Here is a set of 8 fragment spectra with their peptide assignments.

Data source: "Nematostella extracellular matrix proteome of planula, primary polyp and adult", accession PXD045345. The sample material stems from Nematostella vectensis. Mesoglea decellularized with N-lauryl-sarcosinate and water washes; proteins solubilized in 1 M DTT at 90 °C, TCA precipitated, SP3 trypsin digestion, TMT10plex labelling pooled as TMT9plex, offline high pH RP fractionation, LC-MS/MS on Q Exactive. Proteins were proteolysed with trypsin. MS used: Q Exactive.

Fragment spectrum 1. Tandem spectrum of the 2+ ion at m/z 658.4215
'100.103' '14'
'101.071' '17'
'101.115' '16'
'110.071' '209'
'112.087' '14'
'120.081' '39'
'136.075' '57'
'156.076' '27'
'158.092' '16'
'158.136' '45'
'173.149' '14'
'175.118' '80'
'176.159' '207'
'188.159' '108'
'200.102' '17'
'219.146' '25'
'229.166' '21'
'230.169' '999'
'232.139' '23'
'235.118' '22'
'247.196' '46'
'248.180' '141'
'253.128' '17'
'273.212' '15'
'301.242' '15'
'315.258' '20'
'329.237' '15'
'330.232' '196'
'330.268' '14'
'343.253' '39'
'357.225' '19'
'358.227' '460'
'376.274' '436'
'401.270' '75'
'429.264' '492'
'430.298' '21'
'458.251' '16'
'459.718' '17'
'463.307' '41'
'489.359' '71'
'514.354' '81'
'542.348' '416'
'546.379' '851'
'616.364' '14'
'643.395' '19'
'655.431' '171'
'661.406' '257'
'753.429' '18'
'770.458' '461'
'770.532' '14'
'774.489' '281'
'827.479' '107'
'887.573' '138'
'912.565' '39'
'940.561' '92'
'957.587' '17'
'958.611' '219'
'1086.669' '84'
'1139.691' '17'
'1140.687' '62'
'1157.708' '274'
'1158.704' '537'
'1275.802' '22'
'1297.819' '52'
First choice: (tmt)-QAIIDGLK(tmt)
How sure: very likely
Alternative assignments: (tmt)-QAILDGLK(tmt), long shot
Calculated mass: 1314.8277 Da | Share of listed intensity explained: 70% | Measured neutral mass: 1314.828 Da
Fragment ions, assuming the first: immonium Q (101.071), tag ion (230.169), a1 (330.232), b1 (358.227), y1 (376.274), a2 (401.270), b2 (429.264), y2 (489.359), a3 (514.354), b3 (542.348), y3 (546.379), y4-H2O (643.395), b4 (655.431), y4 (661.406), b5-NH3 (753.429), b5 (770.458), y5 (774.489), b6 (827.479), y6 (887.573), a7 (912.565), b7 (940.561), y7 (958.611)

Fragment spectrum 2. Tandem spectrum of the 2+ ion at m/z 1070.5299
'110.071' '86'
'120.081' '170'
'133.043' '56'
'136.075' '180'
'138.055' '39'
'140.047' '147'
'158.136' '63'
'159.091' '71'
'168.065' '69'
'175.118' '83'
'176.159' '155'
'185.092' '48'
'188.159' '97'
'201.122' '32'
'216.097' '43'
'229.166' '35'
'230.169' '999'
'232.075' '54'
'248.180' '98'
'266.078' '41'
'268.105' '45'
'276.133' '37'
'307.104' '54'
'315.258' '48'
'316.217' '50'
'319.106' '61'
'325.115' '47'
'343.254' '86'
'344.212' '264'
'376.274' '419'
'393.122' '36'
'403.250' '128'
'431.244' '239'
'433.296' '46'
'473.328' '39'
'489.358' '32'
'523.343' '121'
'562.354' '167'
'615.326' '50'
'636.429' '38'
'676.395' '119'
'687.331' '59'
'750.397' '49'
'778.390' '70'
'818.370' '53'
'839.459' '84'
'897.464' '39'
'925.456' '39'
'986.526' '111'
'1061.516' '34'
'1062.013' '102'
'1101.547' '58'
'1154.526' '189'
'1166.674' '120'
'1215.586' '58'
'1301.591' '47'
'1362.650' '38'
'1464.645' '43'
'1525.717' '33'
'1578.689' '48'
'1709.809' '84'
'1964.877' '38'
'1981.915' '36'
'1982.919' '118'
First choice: (tmt)-NSPSYFNDFYNWK(tmt)
How sure: near certain
Alternative assignments: nothing close
Calculated mass: 2139.0467 Da | Share of listed intensity explained: 65% | Measured neutral mass: 2139.045 Da
Fragment ions: immonium F (120.081), immonium Y (136.075), immonium W (159.091), int SP (185.092), tag ion (230.169), a1 (316.217), b1 (344.212), y1 (376.274), a2 (403.250), b2 (431.244), y2 (562.354), b4 (615.326), y3 (676.395), a5 (750.397), b5 (778.390), y4 (839.459), a6 (897.464), b6 (925.456), y5 (986.526), precursor-H2O++ (1061.516), precursor-NH3++ (1062.013), y6 (1101.547), b8 (1154.526), y7 (1215.586), b9 (1301.591), y8 (1362.650), b10 (1464.645), y9 (1525.717), b11 (1578.689), y11 (1709.809)

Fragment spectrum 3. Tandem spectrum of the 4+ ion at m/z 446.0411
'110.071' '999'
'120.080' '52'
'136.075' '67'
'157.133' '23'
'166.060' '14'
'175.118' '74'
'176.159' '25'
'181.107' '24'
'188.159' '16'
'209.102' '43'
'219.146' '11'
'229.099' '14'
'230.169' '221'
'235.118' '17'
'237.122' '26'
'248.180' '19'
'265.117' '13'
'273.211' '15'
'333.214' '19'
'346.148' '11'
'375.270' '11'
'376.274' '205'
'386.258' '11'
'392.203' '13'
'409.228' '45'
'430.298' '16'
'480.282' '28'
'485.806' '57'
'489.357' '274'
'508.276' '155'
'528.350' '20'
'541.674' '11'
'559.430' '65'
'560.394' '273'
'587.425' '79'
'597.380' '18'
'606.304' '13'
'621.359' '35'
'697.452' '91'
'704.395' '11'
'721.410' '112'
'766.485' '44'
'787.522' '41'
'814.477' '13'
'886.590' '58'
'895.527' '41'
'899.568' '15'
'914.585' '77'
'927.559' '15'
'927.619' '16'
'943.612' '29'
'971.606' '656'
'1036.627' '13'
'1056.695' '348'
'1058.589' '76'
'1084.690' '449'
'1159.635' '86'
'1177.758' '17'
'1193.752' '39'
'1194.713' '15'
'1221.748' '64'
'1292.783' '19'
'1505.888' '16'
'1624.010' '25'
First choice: (tmt)-K(tmt)PMVGLHALK(tmt)
How sure: near certain
Alternative assignments: nothing close
Calculated mass: 1780.1366 Da | Share of listed intensity explained: 75% | Measured neutral mass: 1780.135 Da
Fragment ions: immonium H (110.071), int HA-CO (181.107), int HA (209.102), int PM (229.099), tag ion (230.169), y1 (376.274), y2 (489.357), a1 (559.430), y3 (560.394), b1 (587.425), y4 (697.452), a3 (787.522), a4 (886.590), b4 (914.585), a5 (943.612), b5 (971.606), a6 (1056.695), b6 (1084.690), a7 (1193.752), y9 (1194.713), b7 (1221.748), b8 (1292.783)

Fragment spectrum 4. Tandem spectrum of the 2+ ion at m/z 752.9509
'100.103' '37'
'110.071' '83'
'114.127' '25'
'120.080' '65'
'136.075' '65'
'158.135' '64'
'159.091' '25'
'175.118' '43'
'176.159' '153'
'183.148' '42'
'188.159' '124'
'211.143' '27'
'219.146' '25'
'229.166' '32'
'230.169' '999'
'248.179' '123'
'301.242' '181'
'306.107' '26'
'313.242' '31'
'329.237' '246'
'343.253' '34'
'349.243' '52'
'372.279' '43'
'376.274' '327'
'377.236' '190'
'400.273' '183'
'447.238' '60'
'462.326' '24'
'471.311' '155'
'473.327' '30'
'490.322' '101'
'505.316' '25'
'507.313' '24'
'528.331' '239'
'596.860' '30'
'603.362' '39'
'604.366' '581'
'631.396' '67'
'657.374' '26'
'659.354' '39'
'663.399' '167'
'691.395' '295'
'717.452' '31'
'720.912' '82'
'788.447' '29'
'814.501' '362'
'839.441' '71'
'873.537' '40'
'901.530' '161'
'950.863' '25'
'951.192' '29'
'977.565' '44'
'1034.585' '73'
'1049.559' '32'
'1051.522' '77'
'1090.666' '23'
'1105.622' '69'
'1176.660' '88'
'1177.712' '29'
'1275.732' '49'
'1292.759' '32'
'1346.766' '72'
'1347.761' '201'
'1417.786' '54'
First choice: (tmt)-VAAGYPLPMK(tmt)
How sure: near certain
Alternative assignments: nothing close
Calculated mass: 1503.8889 Da | Share of listed intensity explained: 66% | Measured neutral mass: 1503.887 Da
Fragment ions: immonium Y (136.075), int PL-CO (183.148), int PL (211.143), tag ion (230.169), a1 (301.242), b1 (329.237), a2 (372.279), y1 (376.274), b2 (400.273), b3 (471.311), y2 (507.313), b4 (528.331), y3 (604.366), a5 (663.399), b5 (691.395), y4 (717.452), b6 (788.447), y5 (814.501), a7 (873.537), b7 (901.530), y6 (977.565), y7 (1034.585), y8 (1105.622), y9 (1176.660)

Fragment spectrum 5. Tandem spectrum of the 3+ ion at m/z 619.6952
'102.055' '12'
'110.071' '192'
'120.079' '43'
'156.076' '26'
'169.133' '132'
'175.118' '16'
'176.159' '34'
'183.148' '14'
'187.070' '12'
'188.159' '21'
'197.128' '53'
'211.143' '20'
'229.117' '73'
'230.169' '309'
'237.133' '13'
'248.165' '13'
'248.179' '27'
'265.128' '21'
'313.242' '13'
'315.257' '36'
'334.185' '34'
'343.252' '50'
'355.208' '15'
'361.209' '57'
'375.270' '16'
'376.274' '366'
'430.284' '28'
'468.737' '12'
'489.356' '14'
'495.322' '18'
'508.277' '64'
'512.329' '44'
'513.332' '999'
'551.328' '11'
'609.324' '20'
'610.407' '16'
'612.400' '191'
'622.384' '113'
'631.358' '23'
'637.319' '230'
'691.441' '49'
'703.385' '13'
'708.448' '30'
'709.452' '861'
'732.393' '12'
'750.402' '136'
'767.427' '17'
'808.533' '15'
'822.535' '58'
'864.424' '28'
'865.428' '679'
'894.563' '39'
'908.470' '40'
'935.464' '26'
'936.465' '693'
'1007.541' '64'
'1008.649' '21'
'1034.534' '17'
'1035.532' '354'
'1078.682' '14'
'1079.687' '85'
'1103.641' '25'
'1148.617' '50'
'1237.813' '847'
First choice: (tmt)-MFELDAVIPVHK(tmt)
How sure: near certain
Alternative assignments: nothing close
Calculated mass: 1856.0636 Da | Share of listed intensity explained: 77% | Measured neutral mass: 1856.064 Da
Fragment ions: immonium E (102.055), immonium H (110.071), immonium F (120.079), int PV-CO (169.133), int IP-CO (183.148), int DA (187.070), int PV (197.128), int IP (211.143), int LD (229.117), tag ion (230.169), int VH (237.133), int PVH (334.185), b1 (361.209), y1 (376.274), y2-H2O (495.322), b2 (508.277), y2 (513.332), a3 (609.324), y3 (612.400), b3 (637.319), y4-H2O (691.441), y4 (709.452), b4-H2O (732.393), b4 (750.402), y5 (822.535), b5 (865.428), a6 (908.470), b6 (936.465), a7 (1007.541), b7 (1035.532), b8 (1148.617)

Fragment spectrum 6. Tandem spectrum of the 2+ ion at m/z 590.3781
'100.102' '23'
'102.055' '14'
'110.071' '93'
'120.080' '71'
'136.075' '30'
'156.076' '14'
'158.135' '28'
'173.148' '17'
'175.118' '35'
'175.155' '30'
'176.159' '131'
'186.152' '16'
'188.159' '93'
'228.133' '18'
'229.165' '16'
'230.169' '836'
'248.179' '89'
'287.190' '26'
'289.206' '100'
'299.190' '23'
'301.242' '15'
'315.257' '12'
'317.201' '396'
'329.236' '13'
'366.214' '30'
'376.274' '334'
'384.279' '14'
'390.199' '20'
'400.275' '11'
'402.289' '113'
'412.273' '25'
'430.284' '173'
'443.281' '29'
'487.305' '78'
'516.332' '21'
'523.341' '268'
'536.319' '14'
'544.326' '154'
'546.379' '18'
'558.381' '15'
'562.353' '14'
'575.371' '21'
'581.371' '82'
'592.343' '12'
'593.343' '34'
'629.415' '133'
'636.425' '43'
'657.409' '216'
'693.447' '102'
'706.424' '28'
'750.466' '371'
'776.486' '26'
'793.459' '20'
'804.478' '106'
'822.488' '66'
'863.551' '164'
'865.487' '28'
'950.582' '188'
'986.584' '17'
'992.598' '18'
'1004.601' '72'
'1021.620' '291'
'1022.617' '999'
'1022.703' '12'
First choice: (tmt)-SIGGIFK(tmt)
How sure: near certain
Alternative assignments: nothing close
Calculated mass: 1178.7429 Da | Share of listed intensity explained: 59% | Measured neutral mass: 1178.742 Da
Fragment ions: immonium F (120.080), int IGG (228.133), tag ion (230.169), a1 (289.206), b1 (317.201), y1 (376.274), a2 (402.289), b2-H2O (412.273), b2 (430.284), b3 (487.305), a4 (516.332), y2 (523.341), b4 (544.326), precursor-H2O++ (581.371), a5 (629.415), y3 (636.425), b5 (657.409), y4 (693.447), y5 (750.466), a6 (776.486), b6 (804.478), y6 (863.551)

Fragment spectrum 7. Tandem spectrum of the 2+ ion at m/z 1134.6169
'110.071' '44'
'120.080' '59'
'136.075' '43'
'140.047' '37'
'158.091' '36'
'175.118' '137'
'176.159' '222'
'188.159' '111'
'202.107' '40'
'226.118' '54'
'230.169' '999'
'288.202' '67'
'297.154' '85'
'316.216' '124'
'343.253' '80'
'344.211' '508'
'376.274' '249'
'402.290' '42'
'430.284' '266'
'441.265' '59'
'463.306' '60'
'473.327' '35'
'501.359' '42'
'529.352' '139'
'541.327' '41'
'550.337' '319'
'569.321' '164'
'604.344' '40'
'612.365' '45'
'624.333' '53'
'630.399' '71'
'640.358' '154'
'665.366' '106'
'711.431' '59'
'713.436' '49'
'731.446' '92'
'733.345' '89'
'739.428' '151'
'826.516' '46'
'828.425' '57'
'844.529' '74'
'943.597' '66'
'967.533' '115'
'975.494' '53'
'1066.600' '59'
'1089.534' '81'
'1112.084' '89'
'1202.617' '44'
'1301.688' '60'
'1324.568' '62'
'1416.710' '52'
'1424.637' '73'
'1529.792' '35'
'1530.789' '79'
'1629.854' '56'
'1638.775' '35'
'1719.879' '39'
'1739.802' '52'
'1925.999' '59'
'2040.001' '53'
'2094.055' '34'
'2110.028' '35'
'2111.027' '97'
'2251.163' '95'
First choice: (tmt)-NPQAVLDVLNFYDSSK(tmt)
How sure: near certain
Alternative assignments: nothing close
Calculated mass: 2267.2203 Da | Share of listed intensity explained: 58% | Measured neutral mass: 2267.219 Da
Fragment ions: immonium F (120.080), immonium Y (136.075), tag ion (230.169), int PQA (297.154), a1 (316.216), b1 (344.211), y1 (376.274), b2 (441.265), y2 (463.306), a3 (541.327), y3 (550.337), b3 (569.321), a4 (612.365), int PQAVLD (624.333), b4 (640.358), y4 (665.366), a5 (711.431), b5 (739.428), y5 (828.425), b7 (967.533), y6 (975.494), b8 (1066.600), y7 (1089.534), y8 (1202.617), y9 (1301.688), y10 (1416.710), y11 (1529.792)

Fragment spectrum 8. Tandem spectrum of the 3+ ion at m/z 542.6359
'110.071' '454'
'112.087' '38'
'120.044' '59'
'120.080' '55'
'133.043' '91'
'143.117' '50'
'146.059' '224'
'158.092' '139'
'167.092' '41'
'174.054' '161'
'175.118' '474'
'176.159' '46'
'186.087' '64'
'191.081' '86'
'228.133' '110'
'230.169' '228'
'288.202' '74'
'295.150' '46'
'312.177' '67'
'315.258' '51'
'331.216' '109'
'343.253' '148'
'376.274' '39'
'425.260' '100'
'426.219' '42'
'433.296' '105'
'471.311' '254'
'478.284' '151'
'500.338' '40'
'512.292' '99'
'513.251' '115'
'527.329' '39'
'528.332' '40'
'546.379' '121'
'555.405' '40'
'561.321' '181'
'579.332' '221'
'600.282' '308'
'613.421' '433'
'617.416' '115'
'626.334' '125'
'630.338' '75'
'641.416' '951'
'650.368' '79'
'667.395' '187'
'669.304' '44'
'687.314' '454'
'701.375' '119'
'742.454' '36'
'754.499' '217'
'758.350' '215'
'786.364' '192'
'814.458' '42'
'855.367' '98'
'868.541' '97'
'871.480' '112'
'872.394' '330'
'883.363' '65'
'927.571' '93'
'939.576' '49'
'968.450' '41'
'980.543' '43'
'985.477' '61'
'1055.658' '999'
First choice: (tmt)-LQGIINASSSNHR
How sure: near certain
Alternative assignments: nothing close
Calculated mass: 1624.8848 Da | Share of listed intensity explained: 56% | Measured neutral mass: 1624.886 Da
Fragment ions: immonium H (110.071), immonium R-NH3 (112.087), y1-NH3 (158.092), y1 (175.118), int QG (186.087), int IN (228.133), tag ion (230.169), y2-NH3 (295.150), y2 (312.177), a1 (315.258), b1 (343.253), y3 (426.219), b2 (471.311), a3 (500.338), y4 (513.251), b3 (528.332), y5 (600.282), a4 (613.421), b4 (641.416), y6-H2O (669.304), y6 (687.314), b5 (754.499), y7 (758.350), y8-NH3 (855.367), b6 (868.541), y8 (872.394), b7 (939.576), y9-NH3 (968.450), y9 (985.477)